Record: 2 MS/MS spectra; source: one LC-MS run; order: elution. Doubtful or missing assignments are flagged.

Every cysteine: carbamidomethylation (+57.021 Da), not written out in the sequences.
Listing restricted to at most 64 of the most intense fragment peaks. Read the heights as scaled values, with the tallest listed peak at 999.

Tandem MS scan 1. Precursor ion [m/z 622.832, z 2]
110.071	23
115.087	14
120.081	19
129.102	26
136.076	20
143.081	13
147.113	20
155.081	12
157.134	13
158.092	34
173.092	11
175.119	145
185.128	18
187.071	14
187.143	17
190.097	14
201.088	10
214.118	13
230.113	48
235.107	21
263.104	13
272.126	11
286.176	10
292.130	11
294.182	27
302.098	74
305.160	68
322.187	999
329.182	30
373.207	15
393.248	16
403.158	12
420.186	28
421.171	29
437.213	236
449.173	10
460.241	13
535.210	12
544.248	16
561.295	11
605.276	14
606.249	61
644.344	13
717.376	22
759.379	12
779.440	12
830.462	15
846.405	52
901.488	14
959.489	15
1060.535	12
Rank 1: LATLSDQVNQR
Probability correct: 0.90
Other candidates: nothing close
Modified residues: none
Calculated mass: 1243.6521 Da
Explained intensity: 14%
Organism: Bos taurus
Neutral mass: 1243.649 Da
What each peak is:
175.12: y1
846.41: y7
158.09: y1-NH3
185.13: b2
959.49: y8
157.13: a2
644.34: y5
759.38: y6
1060.54: y9
286.18: b3

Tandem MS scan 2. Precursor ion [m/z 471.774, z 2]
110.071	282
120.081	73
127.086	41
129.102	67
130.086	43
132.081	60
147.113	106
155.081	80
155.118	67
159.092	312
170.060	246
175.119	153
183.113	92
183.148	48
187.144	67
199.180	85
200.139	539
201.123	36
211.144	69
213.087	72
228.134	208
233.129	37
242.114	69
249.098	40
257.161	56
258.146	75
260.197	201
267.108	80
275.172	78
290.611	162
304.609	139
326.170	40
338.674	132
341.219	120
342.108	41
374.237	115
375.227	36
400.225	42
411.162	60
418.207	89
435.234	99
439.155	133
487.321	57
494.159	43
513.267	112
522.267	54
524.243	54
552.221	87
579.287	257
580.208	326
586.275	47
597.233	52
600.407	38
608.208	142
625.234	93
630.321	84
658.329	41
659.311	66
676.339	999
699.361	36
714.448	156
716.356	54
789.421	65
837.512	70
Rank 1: unknown
Neutral mass: 941.533 Da

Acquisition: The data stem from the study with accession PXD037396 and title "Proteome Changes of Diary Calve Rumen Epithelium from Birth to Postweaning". Sample from Bos taurus. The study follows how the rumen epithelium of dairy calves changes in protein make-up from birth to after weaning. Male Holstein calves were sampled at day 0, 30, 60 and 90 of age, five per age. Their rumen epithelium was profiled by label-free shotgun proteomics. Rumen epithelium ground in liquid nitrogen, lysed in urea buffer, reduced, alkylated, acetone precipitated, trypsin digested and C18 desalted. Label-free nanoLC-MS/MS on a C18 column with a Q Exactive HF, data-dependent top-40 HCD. Experimental condition: strain: Holstein; material: rumen epithelium. The peptides come from proteins digested with trypsin. Run on Q Exactive HF, fragmented with HCD.